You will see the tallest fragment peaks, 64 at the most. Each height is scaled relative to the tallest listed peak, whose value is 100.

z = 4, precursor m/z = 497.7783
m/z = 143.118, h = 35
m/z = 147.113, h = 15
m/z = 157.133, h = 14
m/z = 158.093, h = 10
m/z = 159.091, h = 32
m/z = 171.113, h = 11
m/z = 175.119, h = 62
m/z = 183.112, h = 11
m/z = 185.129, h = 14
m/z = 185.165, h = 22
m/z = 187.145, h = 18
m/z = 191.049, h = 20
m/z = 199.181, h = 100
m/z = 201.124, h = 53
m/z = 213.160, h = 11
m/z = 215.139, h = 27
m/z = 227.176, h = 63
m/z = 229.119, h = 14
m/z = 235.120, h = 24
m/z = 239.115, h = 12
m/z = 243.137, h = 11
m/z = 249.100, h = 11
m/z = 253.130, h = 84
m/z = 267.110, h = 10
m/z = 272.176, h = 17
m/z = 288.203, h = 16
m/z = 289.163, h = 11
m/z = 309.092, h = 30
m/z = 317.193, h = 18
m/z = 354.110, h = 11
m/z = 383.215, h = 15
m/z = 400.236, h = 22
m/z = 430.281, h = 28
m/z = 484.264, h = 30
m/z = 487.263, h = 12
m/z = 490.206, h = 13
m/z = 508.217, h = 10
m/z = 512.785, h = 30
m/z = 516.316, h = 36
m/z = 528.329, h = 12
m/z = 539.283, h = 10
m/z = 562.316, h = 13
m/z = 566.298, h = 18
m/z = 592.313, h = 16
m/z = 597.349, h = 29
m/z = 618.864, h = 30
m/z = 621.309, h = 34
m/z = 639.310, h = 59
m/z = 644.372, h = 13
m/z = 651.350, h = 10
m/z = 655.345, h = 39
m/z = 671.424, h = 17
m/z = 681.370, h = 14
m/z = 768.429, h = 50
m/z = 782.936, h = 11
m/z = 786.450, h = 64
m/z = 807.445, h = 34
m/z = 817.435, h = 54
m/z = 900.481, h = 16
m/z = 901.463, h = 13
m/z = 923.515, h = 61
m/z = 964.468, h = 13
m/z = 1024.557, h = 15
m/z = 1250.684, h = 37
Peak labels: 175.119 is y1 +R, 317.193 is y3 +AA, 430.281 is y4 +L, 671.424 is y6 +LQ, 786.450 is y7 +D, 923.515 is y8 +H, 1024.557 is y9 +T, 512.785 is y9++, 562.316 is y10++ +V, 618.864 is y11++ +L, 267.110 is b2 +EH, 639.310 is b6, 158.093 is y1-NH3, 768.429 is y7-H2O, 249.100 is b2-H2O, 508.217 is b5-H2O, 621.309 is b6-H2O, 239.115 is a2
ID: EHGTTLILVTHDLQLAAR
Chance of being right: 99%
Molecular formula: C87H146N26O27; Theoretical neutral mass: 1987.0851 Da; Error: -0.5 ppm; Explained intensity: 32%; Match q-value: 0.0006; From protein: Uncharacterized ABC transporter ATP-binding protein YbbA (HWQ14_21970, A0A7H8UKV6); Protein positions: 195-212; Protein's organism: Enterobacter cloacae; Observed mass: 1987.084 Da; Order not fixed by the main ion series: E1-H2, G3-L6, L13-Q14

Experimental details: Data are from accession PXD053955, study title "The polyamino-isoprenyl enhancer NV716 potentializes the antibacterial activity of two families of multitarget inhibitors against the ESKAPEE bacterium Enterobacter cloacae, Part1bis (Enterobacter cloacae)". This one is from Enterobacter cloacae. The sample: strain: ATCC 23355; material: cell lysate; extract: streptavidin enrichment of click-labelled proteins. The proteins were cleaved with trypsin. Instrument for these spectra: Q Exactive Plus. Processing: isotope clusters collapsed and converted to charge 1; other peaks left as measured.